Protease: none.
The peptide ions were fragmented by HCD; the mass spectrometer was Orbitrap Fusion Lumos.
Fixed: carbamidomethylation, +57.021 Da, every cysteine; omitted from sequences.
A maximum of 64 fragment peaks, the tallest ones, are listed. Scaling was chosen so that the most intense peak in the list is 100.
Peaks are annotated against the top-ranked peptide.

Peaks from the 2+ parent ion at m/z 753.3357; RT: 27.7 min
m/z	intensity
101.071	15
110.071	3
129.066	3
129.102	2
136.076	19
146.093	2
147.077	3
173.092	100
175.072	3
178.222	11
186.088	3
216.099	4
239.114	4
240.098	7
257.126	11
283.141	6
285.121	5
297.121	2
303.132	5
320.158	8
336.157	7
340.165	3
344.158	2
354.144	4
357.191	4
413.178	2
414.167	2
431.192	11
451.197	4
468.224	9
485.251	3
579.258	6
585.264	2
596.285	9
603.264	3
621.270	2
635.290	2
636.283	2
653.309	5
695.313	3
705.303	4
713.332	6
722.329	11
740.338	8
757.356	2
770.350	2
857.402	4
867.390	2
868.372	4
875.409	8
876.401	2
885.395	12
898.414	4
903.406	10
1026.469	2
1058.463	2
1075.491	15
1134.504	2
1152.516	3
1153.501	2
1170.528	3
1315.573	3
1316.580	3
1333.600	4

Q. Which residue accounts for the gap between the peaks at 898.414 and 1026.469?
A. The observed gap, 128.055, agrees with the residue mass of glutamine (Q), 128.059.

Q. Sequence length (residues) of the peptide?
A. 15 residues.

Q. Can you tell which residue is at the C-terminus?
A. Glycine (G).

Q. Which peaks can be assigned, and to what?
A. 173.092: y2 +PG, 336.157: y3 +Y, 1075.491: y11, 175.072: b2 +SS, 303.132: b3 +Q, 431.192: b4 +Q, 585.264: b6 +PG, 713.332: b7 +Q, 770.350: b8 +G, 898.414: b9 +Q, 1026.469: b10 +Q, 1170.528: b12 +GS, 1333.600: b13 +Y, 903.406: y9-H2O, 1058.463: y11-NH3, 285.121: b3-H2O, 413.178: b4-H2O, 414.167: b4-NH3, 695.313: b7-H2O, 1152.516: b12-H2O, 1153.501: b12-NH3, 1315.573: b13-H2O, 1316.580: b13-NH3, 147.077: a2, 186.088: internal GQ, 216.099: internal SQ, 257.126: internal QQ, 283.141: internal QPG, 340.165: internal PGQG, 344.158: internal SQQ, 468.224: internal PGQGQ, 596.285: internal PGQGQQ, 101.071: imm Q, 136.076: imm Y

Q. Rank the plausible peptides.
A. SSQQPGQGQQGSYPG, secure

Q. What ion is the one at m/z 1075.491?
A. The ion observed at m/z 1075.491 is y11. It represents the last 11 residues (PGQGQQGSYPG), charge 1+.

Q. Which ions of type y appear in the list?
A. y2, y3 and y11.

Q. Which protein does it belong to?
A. D hordein (A0A8I6WKF6, Hordeum vulgare), residues 156 to 170 (not unique: other genes encoding it, 2).